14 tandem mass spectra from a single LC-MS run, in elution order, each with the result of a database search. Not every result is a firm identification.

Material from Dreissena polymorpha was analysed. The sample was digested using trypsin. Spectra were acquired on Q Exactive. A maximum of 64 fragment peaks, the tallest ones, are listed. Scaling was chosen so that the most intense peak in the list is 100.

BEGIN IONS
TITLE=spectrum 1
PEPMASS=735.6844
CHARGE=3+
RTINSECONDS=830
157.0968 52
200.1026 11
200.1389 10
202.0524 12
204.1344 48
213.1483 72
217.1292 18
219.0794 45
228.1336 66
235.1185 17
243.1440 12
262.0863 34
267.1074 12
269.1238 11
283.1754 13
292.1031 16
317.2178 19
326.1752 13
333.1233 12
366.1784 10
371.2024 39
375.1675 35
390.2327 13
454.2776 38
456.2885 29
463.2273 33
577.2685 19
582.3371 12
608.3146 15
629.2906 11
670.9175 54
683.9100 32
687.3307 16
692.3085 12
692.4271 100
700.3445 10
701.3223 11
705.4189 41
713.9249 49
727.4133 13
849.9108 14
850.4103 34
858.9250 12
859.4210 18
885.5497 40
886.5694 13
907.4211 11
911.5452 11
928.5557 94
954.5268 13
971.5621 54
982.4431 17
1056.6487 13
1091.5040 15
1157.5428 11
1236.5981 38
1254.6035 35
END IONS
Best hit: GVAM(+15.99)NPVEHPH(+15.99)GGGNHQHIGK
Probability: 30%
Close rivals: GVAM(+15.99)NPVEHPHGGGNH(+15.99)QHIGK, 30%; GVAM(+15.99)NPVEHP(+15.99)HGGGNHQHIGK, 10%; another sequence or form, 30%
Too few site-determining ions to place the modification firmly.
Fragment assignments for the first candidate: 157.0968 b2, 200.1389 a3, 204.1344 y2, 228.1336 b3, 317.2178 y3, 333.1233 int. AM(+15.99)N, 366.1784 int. VEH, 375.1675 b4, 454.2776 y4, 463.2273 int. PVEH, 582.3371 y5, 849.9108 y16-H2O^2+, 850.4103 y16-NH3^2+, 858.9250 y16^2+, 859.4210 y16^2+ iso1, 907.4211 y17-NH3^2+, 1157.5428 y11, 1254.6035 y12

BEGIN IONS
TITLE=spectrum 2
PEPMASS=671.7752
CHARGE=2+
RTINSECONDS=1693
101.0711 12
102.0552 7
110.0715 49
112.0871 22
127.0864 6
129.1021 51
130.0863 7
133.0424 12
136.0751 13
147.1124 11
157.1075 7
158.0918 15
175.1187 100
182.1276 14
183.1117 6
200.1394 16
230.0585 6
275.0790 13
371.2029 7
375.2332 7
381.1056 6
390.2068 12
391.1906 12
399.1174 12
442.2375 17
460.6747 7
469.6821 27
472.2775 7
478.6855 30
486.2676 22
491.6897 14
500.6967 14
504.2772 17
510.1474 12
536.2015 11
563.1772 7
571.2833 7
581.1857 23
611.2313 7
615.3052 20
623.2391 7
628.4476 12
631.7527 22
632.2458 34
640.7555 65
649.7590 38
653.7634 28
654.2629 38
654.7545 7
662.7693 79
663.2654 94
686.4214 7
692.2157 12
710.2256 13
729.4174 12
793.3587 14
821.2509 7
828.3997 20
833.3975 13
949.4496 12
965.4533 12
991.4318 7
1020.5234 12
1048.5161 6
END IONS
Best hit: QVDEAEEEVTR with a calcium ion in place of two protons (+37.947 Da) (unlocalised)
Probability: 90%
Species: Dreissena polymorpha
Fragment assignments: 101.0711 a1, 102.0552 immonium E, 112.0871 immonium R-NH3, 157.1075 y1-H2O, 158.0918 y1-NH3, 175.1187 y1, 200.1394 a2, 375.2332 y3, 381.1056 b3, 486.2676 y4-H2O, 504.2772 y4, 510.1474 b4, 563.1772 b5-H2O, 581.1857 b5, 615.3052 y5-H2O, 662.7693 p-H2O^2+, 663.2654 p-NH3^2+, 692.2157 b6-H2O, 710.2256 b6, 821.2509 b7-H2O, 833.3975 y7

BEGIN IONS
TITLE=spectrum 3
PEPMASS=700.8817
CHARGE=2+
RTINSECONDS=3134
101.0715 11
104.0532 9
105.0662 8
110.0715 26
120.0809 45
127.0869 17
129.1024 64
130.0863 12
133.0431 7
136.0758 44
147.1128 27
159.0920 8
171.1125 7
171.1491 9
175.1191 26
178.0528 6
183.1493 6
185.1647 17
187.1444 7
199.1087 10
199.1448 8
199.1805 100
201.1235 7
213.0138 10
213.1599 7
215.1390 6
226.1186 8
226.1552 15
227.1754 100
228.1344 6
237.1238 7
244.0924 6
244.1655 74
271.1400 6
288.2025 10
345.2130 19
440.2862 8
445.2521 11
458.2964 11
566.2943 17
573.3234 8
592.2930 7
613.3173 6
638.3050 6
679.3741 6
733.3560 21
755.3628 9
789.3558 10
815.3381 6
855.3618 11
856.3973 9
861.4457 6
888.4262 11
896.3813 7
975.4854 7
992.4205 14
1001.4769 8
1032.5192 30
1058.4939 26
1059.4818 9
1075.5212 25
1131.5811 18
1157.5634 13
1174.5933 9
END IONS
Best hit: not identified

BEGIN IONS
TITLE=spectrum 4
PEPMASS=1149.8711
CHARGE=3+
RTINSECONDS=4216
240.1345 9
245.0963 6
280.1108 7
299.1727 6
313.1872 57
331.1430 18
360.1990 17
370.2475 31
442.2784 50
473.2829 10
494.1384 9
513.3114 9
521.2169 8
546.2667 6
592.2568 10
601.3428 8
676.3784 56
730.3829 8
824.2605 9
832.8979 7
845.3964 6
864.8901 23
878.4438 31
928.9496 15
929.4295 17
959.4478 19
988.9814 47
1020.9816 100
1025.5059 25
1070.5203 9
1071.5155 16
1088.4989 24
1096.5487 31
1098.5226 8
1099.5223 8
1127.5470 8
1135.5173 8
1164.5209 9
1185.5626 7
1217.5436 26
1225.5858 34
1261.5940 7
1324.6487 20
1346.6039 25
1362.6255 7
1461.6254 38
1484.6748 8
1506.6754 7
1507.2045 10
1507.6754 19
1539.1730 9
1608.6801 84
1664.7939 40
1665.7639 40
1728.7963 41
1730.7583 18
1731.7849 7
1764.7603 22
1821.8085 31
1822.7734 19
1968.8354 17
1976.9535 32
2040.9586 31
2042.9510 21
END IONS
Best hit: VVKSGDAC(+57.02)MADLVPFKPM(+15.99)C(+57.02)VEAFSDYAPLGR at M+1
Probability: 85%
Close rivals: another sequence or form, 15%
Intensity explained: 28%; Species: Dreissena polymorpha
Fragment assignments: 442.2784 y4, 513.3114 y5, 676.3784 y6, 864.8901 y15^2+, 878.4438 y8, 928.9496 y16^2+, 1025.5059 y9, 1096.5487 y10, 1225.5858 y11, 1324.6487 y12, 1484.6748 y13, 1665.7639 y30-NH3^2+, 1728.7963 y15

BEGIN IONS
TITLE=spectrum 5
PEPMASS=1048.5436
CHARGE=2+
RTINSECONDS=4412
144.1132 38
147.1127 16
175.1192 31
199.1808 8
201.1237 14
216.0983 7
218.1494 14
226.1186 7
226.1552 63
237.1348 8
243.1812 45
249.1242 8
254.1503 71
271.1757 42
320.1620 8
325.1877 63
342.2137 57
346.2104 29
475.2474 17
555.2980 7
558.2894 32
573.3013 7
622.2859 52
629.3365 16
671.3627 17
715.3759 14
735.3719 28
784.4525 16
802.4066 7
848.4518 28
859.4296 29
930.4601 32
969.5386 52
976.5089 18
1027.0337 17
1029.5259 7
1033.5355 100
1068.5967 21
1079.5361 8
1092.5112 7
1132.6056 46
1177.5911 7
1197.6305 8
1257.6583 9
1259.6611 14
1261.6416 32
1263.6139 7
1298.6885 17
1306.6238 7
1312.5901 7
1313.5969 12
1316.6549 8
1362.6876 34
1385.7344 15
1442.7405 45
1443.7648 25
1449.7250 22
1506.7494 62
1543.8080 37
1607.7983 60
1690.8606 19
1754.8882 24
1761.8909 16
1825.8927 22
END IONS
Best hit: K(+43.01)VAFTGSTEVGQLIM(+15.99)EGAAK
Probability: 55%
Close rivals: (+43.01)-KVAFTGSTEVGQLIM(+15.99)EGAAK, 35%
Too few site-determining ions to place the modification firmly.
Species: Dreissena polymorpha
Fragment assignments for the first candidate: 144.1132 a1, 147.1127 y1, 201.1237 y2-NH3, 218.1494 y2, 243.1812 a2, 249.1242 int. FT, 254.1503 b2-NH3, 271.1757 b2, 320.1620 int. AFT, 325.1877 b3-NH3, 342.2137 b3, 346.2104 y4, 475.2474 y5, 558.2894 y11-NH3^2+, 573.3013 b5-NH3, 622.2859 y6, 629.3365 b6-H2O, 735.3719 y7, 784.4525 y8-CH4SO, 802.4066 b15-H2O^2+, 848.4518 y8, 969.5386 y10-CH4SO, 976.5089 y9, 1033.5355 y10, 1068.5967 y11-CH4SO, 1132.6056 y11, 1261.6416 y12, 1298.6885 y13-CH4SO, 1362.6876 y13, 1385.7344 y14-CH4SO, 1442.7405 y15-CH4SO, 1449.7250 y14, 1506.7494 y15, 1607.7983 y16, 1690.8606 y17-CH4SO, 1754.8882 y17, 1761.8909 y18-CH4SO, 1825.8927 y18

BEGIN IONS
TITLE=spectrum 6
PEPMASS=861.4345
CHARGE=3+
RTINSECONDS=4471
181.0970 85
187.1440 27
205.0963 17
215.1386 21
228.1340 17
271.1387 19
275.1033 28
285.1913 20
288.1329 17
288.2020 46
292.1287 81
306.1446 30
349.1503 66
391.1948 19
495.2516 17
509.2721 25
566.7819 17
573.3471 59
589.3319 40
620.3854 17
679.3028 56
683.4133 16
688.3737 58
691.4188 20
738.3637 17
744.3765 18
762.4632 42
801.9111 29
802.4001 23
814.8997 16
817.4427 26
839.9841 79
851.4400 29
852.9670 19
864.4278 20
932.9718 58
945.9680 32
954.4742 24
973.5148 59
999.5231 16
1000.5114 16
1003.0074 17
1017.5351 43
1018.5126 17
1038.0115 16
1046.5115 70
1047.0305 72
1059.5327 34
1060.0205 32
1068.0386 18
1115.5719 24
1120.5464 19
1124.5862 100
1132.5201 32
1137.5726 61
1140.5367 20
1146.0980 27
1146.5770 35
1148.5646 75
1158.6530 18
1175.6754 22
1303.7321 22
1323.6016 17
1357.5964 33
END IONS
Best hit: unknown

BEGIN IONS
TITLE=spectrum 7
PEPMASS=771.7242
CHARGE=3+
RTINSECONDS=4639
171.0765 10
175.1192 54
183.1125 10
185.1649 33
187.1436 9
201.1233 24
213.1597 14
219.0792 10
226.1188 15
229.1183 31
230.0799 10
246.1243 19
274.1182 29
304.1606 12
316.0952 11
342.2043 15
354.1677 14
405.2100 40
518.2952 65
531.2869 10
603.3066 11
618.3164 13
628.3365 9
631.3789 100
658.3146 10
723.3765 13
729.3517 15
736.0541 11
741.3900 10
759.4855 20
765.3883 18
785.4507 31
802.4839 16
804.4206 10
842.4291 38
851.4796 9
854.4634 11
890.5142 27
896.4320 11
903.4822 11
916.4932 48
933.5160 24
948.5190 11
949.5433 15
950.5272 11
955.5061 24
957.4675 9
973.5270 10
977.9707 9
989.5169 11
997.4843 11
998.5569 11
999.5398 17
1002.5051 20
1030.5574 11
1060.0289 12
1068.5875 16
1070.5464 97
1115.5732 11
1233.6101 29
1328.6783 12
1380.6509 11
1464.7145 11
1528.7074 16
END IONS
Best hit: LDLAGRDLTDYM(+15.99)MK(+43.01)ILTER
Probability: 90%
Intensity explained: 50%
Fragment assignments: 175.1192 y1, 201.1233 a2, 229.1183 b2, 304.1606 y2, 342.2043 b3, 405.2100 y3, 518.2952 y4, 631.3789 y5, 723.3765 b7-H2O, 741.3900 b7, 785.4507 y6-NH3, 802.4839 y6, 854.4634 b8, 916.4932 y7-NH3, 933.5160 y7, 977.9707 y16-NH3^2+, 1070.5464 b10, 1233.6101 b11, 1380.6509 b12

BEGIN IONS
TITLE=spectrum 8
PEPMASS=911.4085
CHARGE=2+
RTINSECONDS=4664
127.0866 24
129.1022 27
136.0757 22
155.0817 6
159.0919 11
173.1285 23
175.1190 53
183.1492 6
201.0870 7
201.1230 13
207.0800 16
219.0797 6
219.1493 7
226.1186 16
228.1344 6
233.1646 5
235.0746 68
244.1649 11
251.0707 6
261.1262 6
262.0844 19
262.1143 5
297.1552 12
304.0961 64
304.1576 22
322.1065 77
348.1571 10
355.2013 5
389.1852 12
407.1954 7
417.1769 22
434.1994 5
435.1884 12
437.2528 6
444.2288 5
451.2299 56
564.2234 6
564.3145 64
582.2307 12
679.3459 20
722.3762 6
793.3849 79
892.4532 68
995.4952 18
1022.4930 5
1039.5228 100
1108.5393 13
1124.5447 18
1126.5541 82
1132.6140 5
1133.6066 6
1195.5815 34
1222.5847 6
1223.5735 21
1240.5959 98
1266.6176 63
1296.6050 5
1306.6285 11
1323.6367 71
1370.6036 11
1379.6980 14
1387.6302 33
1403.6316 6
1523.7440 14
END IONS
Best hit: AM(+31.99)SIM(+15.99)NSFVNDIFER
Probability: 85%
Close rivals: another sequence or form, 15%
Intensity explained: 74%
Fragment assignments: 173.1285 int. SI-CO, 175.1190 y1, 201.1230 int. SI, 207.0800 a2, 235.0746 b2, 251.0707 int. M(+31.99)S, 261.1262 int. IM(+15.99), 262.0844 int. M(+15.99)N, 304.0961 b3-H2O, 322.1065 b3, 348.1571 int. SIM(+15.99), 407.1954 a4, 417.1769 b4-H2O, 434.1994 y3-NH3, 435.1884 b4, 451.2299 y3, 564.3145 y4, 582.2307 b5, 679.3459 y5, 793.3849 y6, 892.4532 y7, 1022.4930 y8-NH3, 1039.5228 y8, 1108.5393 y9-H2O, 1126.5541 y9, 1222.5847 y10-H2O, 1223.5735 y10-NH3, 1240.5959 y10, 1323.6367 y11-CH4SO, 1370.6036 y11-NH3, 1387.6302 y11, 1523.7440 y13-CH4SO

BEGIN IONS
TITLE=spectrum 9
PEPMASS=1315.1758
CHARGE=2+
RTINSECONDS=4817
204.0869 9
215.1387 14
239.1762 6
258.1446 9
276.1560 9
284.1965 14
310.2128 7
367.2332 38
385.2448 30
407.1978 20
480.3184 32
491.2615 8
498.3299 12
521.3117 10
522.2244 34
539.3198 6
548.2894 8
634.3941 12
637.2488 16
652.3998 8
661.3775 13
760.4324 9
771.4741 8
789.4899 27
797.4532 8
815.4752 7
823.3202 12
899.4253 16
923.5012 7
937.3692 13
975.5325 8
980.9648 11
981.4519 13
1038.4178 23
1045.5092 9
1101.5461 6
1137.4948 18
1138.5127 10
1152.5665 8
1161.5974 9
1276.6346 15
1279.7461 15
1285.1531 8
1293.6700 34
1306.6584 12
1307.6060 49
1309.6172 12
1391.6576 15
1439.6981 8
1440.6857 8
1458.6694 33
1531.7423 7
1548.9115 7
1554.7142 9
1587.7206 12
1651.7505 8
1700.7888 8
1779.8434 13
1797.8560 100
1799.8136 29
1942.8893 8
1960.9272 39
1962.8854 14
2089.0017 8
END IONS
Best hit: GILTLKYPIEH(+57.02)GIVTNWDDMEK
Probability: 65%
Close rivals: GILTLKYPIE(+57.02)HGIVTNWDDMEK, 5%; another sequence or form, 30%
Too few site-determining ions to place the modification firmly.
Fragment assignments for the first candidate: 258.1446 y2-H2O, 276.1560 y2, 284.1965 b3, 367.2332 b4-H2O, 385.2448 b4, 407.1978 y3, 480.3184 b5-H2O, 498.3299 b5, 522.2244 y4, 637.2488 y5, 771.4741 b7-H2O, 789.4899 b7, 823.3202 y6, 937.3692 y7, 1038.4178 y8, 1137.4948 y9, 1306.6584 p-NH3^2+, 1307.6060 y11

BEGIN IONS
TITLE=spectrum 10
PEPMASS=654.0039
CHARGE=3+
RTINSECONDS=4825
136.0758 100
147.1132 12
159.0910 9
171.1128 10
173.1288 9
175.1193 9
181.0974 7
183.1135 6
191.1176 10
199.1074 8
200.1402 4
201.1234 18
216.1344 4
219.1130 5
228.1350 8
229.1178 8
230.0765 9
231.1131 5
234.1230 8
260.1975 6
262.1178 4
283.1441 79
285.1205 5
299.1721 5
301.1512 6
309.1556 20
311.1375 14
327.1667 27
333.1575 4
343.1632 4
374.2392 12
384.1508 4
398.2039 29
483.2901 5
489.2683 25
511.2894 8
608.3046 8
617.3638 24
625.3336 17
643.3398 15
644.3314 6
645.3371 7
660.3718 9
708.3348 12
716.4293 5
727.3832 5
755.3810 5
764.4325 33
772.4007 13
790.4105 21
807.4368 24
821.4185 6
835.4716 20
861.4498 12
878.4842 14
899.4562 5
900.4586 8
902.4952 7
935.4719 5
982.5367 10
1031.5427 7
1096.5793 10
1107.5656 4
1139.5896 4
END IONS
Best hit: YFPTQALNFAFK(+43.01)DNIK
Probability: 90%
Intensity explained: 68%; Species: Dreissena polymorpha
Fragment assignments: 136.0758 immonium Y, 147.1132 y1, 171.1128 int. PT-CO, 181.0974 int. PT-H2O, 191.1176 int. FA-CO, 199.1074 int. PT, 200.1402 int. LN-CO, 219.1130 int. FA, 228.1350 int. LN, 230.0765 int. DN, 234.1230 int. NF-CO, 260.1975 y2, 262.1178 int. NF, 283.1441 a2, 299.1721 int. ALN, 301.1512 int. TQA, 309.1556 int. PTQ-H2O, 311.1375 b2, 327.1667 int. PTQ, 333.1575 int. NFA, 343.1632 int. DNI, 374.2392 y3, 398.2039 int. PTQA, 489.2683 y4, 511.2894 int. PTQAL, 625.3336 int. PTQALN, 643.3398 y5-NH3, 660.3718 y5, 708.3348 b6, 790.4105 y6-NH3, 807.4368 y6, 821.4185 b7, 861.4498 y7-NH3, 878.4842 y7, 935.4719 b8, 1139.5896 y9

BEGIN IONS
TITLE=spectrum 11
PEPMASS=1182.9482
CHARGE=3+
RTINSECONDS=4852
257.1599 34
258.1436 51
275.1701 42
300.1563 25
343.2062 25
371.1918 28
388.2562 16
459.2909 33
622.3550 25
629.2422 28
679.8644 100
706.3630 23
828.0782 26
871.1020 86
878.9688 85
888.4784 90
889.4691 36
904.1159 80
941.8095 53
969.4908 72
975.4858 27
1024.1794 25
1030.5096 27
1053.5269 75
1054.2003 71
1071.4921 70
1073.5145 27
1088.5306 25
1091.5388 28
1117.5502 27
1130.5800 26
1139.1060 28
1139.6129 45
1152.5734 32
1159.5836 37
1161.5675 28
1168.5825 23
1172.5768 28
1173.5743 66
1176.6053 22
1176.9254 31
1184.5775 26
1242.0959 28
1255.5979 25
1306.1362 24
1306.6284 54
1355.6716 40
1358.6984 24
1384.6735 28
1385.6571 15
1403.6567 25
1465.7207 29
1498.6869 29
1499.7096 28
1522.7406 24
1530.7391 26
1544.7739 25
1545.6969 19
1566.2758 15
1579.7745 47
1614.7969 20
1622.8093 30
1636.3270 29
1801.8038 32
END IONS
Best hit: YRAPELLFRPDLIGDEC(+57.02)EGIHEVLTYAIQK at M+1
Probability: 90%
Intensity explained: 30%; Species: Dreissena polymorpha
Fragment assignments: 257.1599 y2-H2O, 258.1436 y2-NH3, 275.1701 y2, 300.1563 b5-H2O^2+, 388.2562 y3, 459.2909 y4, 622.3550 y5, 679.8644 b11^2+, 706.3630 y6-NH3, 878.9688 b15^2+, 1176.6053 p-H2O^3+, 1176.9254 p-NH3^3+, 1306.1362 b22^2+, 1306.6284 b22^2+ iso1, 1355.6716 b23^2+, 1358.6984 b11, 1579.7745 b27^2+, 1636.3270 b28^2+

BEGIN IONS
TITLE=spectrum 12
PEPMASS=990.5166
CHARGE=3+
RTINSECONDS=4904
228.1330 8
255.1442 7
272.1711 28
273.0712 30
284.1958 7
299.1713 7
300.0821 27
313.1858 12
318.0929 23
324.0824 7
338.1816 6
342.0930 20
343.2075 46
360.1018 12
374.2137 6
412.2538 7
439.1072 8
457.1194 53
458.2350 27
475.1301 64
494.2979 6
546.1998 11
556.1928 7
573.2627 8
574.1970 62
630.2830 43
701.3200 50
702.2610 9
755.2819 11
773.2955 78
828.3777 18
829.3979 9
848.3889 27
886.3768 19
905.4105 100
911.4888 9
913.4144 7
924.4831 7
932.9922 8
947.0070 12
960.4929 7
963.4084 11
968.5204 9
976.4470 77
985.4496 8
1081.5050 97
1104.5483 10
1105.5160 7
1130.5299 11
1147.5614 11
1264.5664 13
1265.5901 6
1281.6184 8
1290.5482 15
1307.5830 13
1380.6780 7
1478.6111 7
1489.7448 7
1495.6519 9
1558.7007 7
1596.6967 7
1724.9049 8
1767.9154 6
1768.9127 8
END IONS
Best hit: EVAEAYLGETIKNAVVTVPAYFNDAQR at M+1
Probability: 50%
Close rivals: another sequence or form, 50%
Fragment assignments: 374.2137 y3, 913.4144 y7, 1081.5050 y9, 1281.6184 y11, 1380.6780 y12, 1489.7448 b14

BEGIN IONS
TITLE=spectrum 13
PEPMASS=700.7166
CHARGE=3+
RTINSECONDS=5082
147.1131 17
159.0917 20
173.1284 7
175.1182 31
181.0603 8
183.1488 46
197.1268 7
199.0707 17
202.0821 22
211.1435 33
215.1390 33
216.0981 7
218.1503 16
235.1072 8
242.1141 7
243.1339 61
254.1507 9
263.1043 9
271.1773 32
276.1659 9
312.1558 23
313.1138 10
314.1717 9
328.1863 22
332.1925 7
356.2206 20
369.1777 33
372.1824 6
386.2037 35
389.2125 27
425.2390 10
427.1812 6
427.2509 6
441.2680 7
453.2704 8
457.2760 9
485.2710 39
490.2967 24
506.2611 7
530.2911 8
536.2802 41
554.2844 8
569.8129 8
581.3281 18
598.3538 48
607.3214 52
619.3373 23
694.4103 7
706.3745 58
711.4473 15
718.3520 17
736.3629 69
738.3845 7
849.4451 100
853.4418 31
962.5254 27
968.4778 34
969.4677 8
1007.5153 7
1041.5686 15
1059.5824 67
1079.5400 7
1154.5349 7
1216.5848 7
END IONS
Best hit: VK(+43.01)DVILESNPLLEAFGNAK
Probability: 65%
Close rivals: (+43.01)-VKDVILESNPLLEAFGNAK, 20%
Too few site-determining ions to place the modification firmly.
Species: Dreissena polymorpha
Fragment assignments for the first candidate: 147.1131 y1, 183.1488 int. PL-CO, 202.0821 int. SN, 211.1435 int. PL, 215.1390 int. LE-CO, 218.1503 y2, 243.1339 int. LE, 254.1507 b2-NH3, 271.1773 b2, 314.1717 int. LEA, 328.1863 int. DVI, 332.1925 y3, 356.2206 b6^2+, 369.1777 b3-NH3, 372.1824 y4-NH3, 386.2037 b3, 389.2125 y4, 441.2680 int. DVIL, 453.2704 int. PLLE, 457.2760 a4, 485.2710 b4, 530.2911 y10^2+, 536.2802 y5, 569.8129 b10^2+, 581.3281 b5-NH3, 598.3538 b5, 607.3214 y6, 694.4103 b6-NH3, 711.4473 b6, 718.3520 y7-H2O, 736.3629 y7, 849.4451 y8, 962.5254 y9, 1041.5686 b9, 1059.5824 y10

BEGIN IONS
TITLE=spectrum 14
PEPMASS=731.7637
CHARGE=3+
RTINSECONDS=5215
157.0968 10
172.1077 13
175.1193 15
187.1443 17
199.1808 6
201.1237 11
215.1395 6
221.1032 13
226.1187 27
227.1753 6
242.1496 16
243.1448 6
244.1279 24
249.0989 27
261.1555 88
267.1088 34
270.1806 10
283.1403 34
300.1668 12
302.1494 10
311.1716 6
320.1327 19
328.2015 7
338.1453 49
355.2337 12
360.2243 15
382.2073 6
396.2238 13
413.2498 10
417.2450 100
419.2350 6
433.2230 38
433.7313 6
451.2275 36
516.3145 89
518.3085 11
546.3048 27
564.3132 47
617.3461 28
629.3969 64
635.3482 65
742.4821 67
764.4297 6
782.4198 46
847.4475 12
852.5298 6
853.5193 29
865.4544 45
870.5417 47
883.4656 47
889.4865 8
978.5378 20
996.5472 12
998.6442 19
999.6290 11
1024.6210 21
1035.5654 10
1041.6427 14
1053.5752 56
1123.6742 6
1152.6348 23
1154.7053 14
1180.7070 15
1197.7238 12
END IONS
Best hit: EHALLAFTLGVK(+43.01)QLIVGVNK
Probability: 90%
Intensity explained: 86%
Fragment assignments: 157.0968 int. GV, 187.1443 int. TL-CO, 199.1808 int. LL-CO, 215.1395 int. TL, 226.1187 b4^2+, 227.1753 int. LL, 242.1496 int. QL, 243.1448 y2-H2O, 244.1279 y2-NH3, 249.0989 b2-H2O, 261.1555 y2, 267.1088 b2, 270.1806 int. LGV, 300.1668 int. K(+43.01)Q, 320.1327 b3-H2O, 338.1453 b3, 355.2337 int. QLI, 360.2243 y3, 413.2498 int. K(+43.01)QL, 417.2450 y4, 433.2230 b4-H2O, 451.2275 b4, 516.3145 y5, 546.3048 b5-H2O, 564.3132 b5, 617.3461 b6-H2O, 629.3969 y6, 635.3482 b6, 742.4821 y7, 782.4198 b7, 853.5193 y8-NH3, 865.4544 b8-H2O, 870.5417 y8, 883.4656 b8, 978.5378 b9-H2O, 996.5472 b9, 1024.6210 y9-NH3, 1035.5654 b10-H2O, 1041.6427 y9, 1053.5752 b10, 1123.6742 y10-NH3, 1152.6348 b11, 1180.7070 y11-NH3, 1197.7238 y11